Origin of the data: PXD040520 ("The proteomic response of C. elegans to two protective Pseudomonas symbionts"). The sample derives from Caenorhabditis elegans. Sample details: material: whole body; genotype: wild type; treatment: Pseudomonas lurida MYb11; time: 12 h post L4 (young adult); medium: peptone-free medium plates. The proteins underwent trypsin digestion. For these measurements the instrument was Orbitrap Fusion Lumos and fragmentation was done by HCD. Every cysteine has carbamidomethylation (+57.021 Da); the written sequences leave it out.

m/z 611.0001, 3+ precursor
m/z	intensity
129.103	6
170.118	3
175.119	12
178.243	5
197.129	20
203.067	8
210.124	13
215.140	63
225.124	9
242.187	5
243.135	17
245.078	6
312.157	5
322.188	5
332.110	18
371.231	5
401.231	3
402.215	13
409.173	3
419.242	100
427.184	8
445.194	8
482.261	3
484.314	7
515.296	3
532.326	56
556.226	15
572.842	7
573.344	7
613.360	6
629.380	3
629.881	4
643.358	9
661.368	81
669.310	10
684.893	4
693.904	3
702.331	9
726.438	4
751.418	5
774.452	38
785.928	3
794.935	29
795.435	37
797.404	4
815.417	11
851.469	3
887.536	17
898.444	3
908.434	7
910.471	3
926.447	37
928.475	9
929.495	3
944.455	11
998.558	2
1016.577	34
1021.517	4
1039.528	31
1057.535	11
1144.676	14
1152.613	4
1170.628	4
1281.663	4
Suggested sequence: ELSDELKELLELPFR - secure, 99%
Molecular formula: C83H135N19O27
Share of listed intensity explained: 90%
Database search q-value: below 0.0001
Order taken from the database: none
Interpreted peaks:
129.103	6	?
170.118	3	?
175.119	12	y1
178.243	5	?
197.129	20	?
203.067	8	internal-SD
210.124	13	y3^2
215.140	63	a2
225.124	9	b2-H2O
242.187	5	internal-LK
243.135	17	b2
245.078	6	internal-DE
312.157	5	b3-H2O
322.188	5	y2
332.110	18	internal-SDE
371.231	5	internal-ELK
401.231	3	y3-H2O
402.215	13	y3-NH3
409.173	3	?
419.242	100	y3
427.184	8	b4-H2O
445.194	8	b4
482.261	3	?
484.314	7	internal-LKEL
515.296	3	y4-NH3
532.326	56	y4
556.226	15	b5-H2O
572.842	7	y9^2
573.344	7	y9^2 M+1
613.360	6	?
629.380	3	y10^2
629.881	4	y10^2 M+1
643.358	9	y5-H2O
661.368	81	y5
669.310	10	b6-H2O
684.893	4	y11-H2O^2
693.904	3	y11^2
702.331	9	?
726.438	4	?
751.418	5	y12^2
774.452	38	y6
785.928	3	y13-H2O^2
794.935	29	y13^2
795.435	37	y13^2 M+1
797.404	4	b7-H2O
815.417	11	b7
851.469	3	y14^2
887.536	17	y7
898.444	3	?
908.434	7	?
910.471	3	?
926.447	37	b8-H2O
928.475	9	?
929.495	3	?
944.455	11	b8
998.558	2	?
1016.577	34	y8
1021.517	4	?
1039.528	31	b9-H2O
1057.535	11	b9
1144.676	14	y9
1152.613	4	b10-H2O
1170.628	4	b10
1281.663	4	b11-H2O